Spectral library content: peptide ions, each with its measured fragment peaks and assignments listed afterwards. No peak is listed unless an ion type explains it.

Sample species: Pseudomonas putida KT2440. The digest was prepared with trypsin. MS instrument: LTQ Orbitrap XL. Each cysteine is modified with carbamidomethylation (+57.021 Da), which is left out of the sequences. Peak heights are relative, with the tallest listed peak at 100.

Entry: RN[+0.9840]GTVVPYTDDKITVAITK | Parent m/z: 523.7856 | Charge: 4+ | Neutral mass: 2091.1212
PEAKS
147.11 (3) (y1) | 233.13 (22) (int PY-CO) | 248.16 (14) (y2) | 261.12 (7) (int PY) | 272.14 (24) (b2)
430.21 (11) (b4) | 488.94 (3) (y13+++) | 501.28 (31) (a5) | 529.27 (100) (b5) | 600.35 (13) (a6)
602.84 (8) (y11++) | 628.34 (28) (b6) | 632.40 (11) (y6) | 684.37 (7) (y12++) | 732.90 (44) (y13++)
Probability correct: 98%